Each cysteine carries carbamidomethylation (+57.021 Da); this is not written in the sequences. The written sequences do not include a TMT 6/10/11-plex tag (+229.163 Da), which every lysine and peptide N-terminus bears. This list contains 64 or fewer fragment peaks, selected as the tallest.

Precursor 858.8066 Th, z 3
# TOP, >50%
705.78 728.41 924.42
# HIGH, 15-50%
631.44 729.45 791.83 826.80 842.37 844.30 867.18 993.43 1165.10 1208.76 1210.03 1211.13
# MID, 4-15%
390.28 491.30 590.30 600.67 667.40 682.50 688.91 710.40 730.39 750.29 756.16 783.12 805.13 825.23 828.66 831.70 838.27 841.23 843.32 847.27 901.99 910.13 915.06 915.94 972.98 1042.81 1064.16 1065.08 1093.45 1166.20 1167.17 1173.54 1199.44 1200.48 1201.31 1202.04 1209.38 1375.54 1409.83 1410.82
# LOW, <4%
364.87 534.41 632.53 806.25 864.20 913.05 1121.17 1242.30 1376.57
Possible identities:
1. CTVCNEATPIKNPPTGK - 99%
Modified residues: only the fixed ones | Matched intensity: 55% | Bond coverage: 13 of 16 | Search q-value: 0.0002 | Protein match: Type 2 phosphatidylinositol 4,5-bisphosphate 4-phosphatase (PIP4P2, Q8N4L2) | Species: Homo sapiens | Observed mass: 2573.398 Da | Order taken from the database: P9-I10, T15-K17
Marked peaks: y5++ at 364.87, b1+ at 390.28, b2+ at 491.30, y3+ at 534.41, b3+ at 590.30, y7++ at 600.67, y4+ at 631.44, y4+ iso1 at 632.53, y9++ at 705.78, y5-H2O+ at 710.40, y5+ at 728.41, y5+ iso1 at 729.45, b4+ at 750.29, y10++ at 756.16, y11++ at 791.83, y6+ at 842.37, y6+ iso1 at 843.32, b5+ at 864.20, b11++ at 867.18, y13++ at 913.05, b12++ at 924.42, b6+ at 993.43, y15++ at 1042.81, y16++ at 1093.45, b10+ at 1375.54, b10+ iso1 at 1376.57, y9+ at 1409.83, y9+ iso1 at 1410.82

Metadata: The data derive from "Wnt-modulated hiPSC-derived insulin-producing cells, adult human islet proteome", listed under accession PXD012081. The sample was taken from Homo sapiens. Conditions of this sample: run type: fraction series; material: hiPSC-derived pancreatic endocrine cells and adult pancreatic islets (mixed in TMT pool); extract: basic pH reversed-phase peptide fraction. Digestion protease: trypsin. Instrument: Orbitrap Fusion; fragmentation: CID. Low-resolution MS/MS; allow 0.5 m/z on fragment masses.